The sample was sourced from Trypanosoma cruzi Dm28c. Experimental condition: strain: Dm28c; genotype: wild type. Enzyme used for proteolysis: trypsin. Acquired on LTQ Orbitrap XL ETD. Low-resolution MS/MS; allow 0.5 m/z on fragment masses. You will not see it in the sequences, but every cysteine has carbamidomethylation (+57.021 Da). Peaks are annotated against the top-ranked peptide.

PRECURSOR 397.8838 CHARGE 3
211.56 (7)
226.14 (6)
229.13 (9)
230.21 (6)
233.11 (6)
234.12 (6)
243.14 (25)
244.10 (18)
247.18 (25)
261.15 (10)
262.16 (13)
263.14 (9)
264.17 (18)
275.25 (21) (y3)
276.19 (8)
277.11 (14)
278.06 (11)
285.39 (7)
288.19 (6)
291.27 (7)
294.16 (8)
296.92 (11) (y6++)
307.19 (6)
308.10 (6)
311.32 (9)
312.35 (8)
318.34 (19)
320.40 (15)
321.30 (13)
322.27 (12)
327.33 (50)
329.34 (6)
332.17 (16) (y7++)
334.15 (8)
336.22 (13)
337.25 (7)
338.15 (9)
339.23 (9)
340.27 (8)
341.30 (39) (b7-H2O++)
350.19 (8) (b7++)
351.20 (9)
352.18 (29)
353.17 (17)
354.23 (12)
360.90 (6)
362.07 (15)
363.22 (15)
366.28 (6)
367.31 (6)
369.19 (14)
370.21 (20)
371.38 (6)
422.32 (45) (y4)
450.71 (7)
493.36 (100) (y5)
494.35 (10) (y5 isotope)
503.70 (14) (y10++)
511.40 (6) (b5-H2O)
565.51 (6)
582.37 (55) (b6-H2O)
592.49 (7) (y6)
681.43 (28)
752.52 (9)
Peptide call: EGKVDAVAFGAK, 99%
Modifications: none; Precursor error: +0.0 ppm; Protein: Prostaglandin F2alpha synthase (TCDM_00059, V5BT91); Organism: Trypanosoma cruzi; Neutral mass: 1190.630 Da; Order not fixed by the main ion series: E1-G2, K3-D5, G10-K12